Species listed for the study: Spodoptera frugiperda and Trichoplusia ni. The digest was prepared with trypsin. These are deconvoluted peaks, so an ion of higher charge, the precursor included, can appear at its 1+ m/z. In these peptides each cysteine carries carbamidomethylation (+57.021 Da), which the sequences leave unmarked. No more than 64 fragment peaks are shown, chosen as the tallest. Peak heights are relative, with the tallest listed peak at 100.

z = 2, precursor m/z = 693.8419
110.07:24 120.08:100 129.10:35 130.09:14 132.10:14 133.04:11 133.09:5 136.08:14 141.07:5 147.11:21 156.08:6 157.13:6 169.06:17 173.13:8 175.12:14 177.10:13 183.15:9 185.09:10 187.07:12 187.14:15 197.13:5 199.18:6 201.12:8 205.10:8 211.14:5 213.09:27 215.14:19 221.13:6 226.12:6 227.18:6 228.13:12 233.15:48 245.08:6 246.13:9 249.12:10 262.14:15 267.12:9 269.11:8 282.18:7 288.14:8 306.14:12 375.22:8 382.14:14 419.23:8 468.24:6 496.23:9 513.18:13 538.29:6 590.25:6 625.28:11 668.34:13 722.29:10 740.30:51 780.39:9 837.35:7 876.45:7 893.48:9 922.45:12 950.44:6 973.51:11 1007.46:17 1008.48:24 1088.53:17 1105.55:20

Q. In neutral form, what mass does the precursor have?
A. 1385.669 Da; that is (m/z − 1.00728) times 2.

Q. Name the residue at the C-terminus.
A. L/I = leucine or isoleucine.

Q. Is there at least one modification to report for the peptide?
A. No.

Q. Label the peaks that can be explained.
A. 132.10 [y1 +L], 233.15 [y2 +T], 228.13 [b2 +VQ], 496.23 [b4 +MH], 625.28 [b5 +E], 740.30 [b6 +D], 837.35 [b7 +P], 950.44 [b8 +I], 1007.46 [b9 +G], 215.14 [y2-18], 419.23 [y4-18], 722.29 [b6-18], 468.24 [a4], 922.45 [a8], 288.14 [int(GFT-18)], 306.14 [int(GFT)], 382.14 [int(HED)], 513.18 [int(MHED)], 110.07 [imm. H], 120.08 [imm. F]

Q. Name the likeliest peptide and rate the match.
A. VQMHEDPIGFTL
Confidence: confident
Other possibilities: n/a

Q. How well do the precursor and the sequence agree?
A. The expected m/z is 693.8397, making the error +3.1 ppm.

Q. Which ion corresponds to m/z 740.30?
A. The ion b6 gives the peak at m/z 740.30; it corresponds to the first 6 residues (VQMHED), charge 1+.